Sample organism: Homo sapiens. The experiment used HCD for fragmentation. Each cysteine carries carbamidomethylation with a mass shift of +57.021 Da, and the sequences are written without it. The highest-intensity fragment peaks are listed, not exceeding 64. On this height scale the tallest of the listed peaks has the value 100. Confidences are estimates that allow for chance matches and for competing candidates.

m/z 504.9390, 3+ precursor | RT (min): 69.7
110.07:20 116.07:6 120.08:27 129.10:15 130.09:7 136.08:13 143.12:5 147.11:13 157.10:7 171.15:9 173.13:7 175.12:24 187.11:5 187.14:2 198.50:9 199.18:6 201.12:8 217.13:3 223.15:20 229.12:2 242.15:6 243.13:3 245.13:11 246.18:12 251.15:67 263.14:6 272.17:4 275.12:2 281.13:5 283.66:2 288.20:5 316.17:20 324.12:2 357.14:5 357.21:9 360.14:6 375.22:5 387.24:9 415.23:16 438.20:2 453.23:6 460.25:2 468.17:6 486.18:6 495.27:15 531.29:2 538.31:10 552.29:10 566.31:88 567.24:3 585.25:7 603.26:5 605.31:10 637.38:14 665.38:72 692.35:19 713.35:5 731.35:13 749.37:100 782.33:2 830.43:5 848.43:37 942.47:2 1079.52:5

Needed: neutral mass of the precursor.
1511.795 Da [(m/z − 1.00728) × 3].

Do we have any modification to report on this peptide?
Negative.

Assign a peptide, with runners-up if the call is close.
1. HLPFAVVGSTEEVK [99%]

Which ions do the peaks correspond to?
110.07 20 H immonium
116.07 6 none
120.08 27 F immonium
129.10 15 y1-H2O
130.09 7 y1-NH3
136.08 13 none
143.12 5 none
147.11 13 y1
157.10 7 VG internal
171.15 9 none
173.13 7 none
175.12 24 none
187.11 5 none
187.14 2 none
198.50 9 none
199.18 6 none
201.12 8 EV-CO internal
217.13 3 PF-CO internal
223.15 20 a2
229.12 2 EV internal
242.15 6 none
243.13 3 none
245.13 11 PF internal
246.18 12 y2
251.15 67 b2
263.14 6 none
272.17 4 none
275.12 2 none
281.13 5 none
283.66 2 b5 2+
288.20 5 none
316.17 20 PFA internal
324.12 2 none
357.14 5 none
357.21 9 y3-H2O
360.14 6 TEE internal
375.22 5 y3
387.24 9 none
415.23 16 PFAV internal
438.20 2 none
453.23 6 none
460.25 2 none
468.17 6 none
486.18 6 none
495.27 15 b4
531.29 2 none
538.31 10 a5
552.29 10 none
566.31 88 b5
567.24 3 none
585.25 7 none
603.26 5 none
605.31 10 y5
637.38 14 a6
665.38 72 b6
692.35 19 y6
713.35 5 none
731.35 13 y7-H2O
749.37 100 y7
782.33 2 none
830.43 5 y8-H2O
848.43 37 y8
942.47 2 none
1079.52 5 none

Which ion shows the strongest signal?
The m/z 749.37 peak is y7, meaning the last 7 residues (GSTEEVK), charge 1+.